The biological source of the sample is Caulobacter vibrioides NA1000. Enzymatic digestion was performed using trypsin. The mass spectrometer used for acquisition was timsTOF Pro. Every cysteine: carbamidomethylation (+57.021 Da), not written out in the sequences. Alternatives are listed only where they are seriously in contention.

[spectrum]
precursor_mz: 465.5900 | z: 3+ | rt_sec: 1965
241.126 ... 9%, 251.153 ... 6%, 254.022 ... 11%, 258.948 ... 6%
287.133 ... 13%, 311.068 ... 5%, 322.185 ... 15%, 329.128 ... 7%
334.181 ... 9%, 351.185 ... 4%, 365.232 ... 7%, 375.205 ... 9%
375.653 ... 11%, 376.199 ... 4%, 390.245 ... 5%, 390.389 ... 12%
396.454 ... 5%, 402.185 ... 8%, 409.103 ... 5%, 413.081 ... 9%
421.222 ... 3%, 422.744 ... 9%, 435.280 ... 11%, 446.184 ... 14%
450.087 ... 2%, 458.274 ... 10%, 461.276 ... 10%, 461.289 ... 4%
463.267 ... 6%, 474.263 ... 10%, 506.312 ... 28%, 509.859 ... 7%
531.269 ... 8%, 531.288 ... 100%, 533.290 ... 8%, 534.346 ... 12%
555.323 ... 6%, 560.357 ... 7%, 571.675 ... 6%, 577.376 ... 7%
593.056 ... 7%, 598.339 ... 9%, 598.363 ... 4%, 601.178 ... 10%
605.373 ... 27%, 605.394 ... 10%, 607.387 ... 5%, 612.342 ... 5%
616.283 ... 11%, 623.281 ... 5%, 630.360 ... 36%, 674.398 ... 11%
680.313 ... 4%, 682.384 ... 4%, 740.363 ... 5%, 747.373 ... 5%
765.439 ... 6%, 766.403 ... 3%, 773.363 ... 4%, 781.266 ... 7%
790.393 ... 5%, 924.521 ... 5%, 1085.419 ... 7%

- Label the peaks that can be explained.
  375.205 (y3+) | 474.263 (y4+) | 531.288 (y5+) | 630.360 (y6+) | 790.393 (y7+) | 251.153 (b2+) | 435.280 (b4+) | 506.312 (b5+) | 605.373 (b6+) | 287.133 (y2-NH3+) | 612.342 (y6-H2O+) | 773.363 (y7-NH3+) | 402.185 (int AAVC)

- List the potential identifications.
  LHIAAVCVGVAER
How sure: high, 99%
Alternative assignments: nothing close

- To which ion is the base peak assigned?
  The peak at m/z 531.288 is the ion y5+, which here means the last 5 residues (GVAER), charge 1+.

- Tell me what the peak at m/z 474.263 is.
  Peak m/z 474.263 -> y4+: the last 4 residues (VAER), charge 1+.